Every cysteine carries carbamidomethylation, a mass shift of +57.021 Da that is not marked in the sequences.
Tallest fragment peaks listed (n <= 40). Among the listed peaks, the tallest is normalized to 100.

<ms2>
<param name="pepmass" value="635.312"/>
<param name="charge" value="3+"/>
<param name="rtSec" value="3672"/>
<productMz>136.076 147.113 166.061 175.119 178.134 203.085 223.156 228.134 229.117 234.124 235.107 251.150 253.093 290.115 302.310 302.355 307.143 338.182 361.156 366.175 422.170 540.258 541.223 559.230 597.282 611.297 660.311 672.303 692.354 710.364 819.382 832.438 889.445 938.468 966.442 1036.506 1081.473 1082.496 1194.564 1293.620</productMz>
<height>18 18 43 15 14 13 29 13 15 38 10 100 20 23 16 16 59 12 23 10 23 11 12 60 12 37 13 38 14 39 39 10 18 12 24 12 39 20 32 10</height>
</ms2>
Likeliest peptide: LHSAMAVLDFFLHDCK - 0.99
Modified residues: only the fixed ones | Matched intensity: 70% | Bonds covered: 13 of 15 | Species: Giardia duodenalis | Residues whose order the peaks leave open: L1-H2, A4-M5
Peak annotations:
  147.113 y1
  307.143 y2
  422.170 y3
  559.230 y4
  672.303 y5
  819.382 y6
  966.442 y7
  1081.473 y8
  1194.564 y9
  1293.620 y10
  251.150 b2
  338.182 b3
  540.258 b5
  611.297 b6
  710.364 b7
  938.468 b9
  290.115 y2-NH3
  541.223 y4-H2O
  692.354 b7-H2O
  223.156 a2
  203.085 internal AM
  229.117 internal LD
  253.093 internal HD
  366.175 internal LHD

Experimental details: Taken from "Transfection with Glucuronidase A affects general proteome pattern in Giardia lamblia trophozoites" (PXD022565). Sample from Giardia duodenalis assemblage B. Conditions of this sample: strain: WBC6; material: trophozoites; genotype: wild type (untransfected); medium: modified TYI-S-33. The enzyme used for digestion was trypsin. Fragmentation by HCD; spectra measured on Q Exactive HF.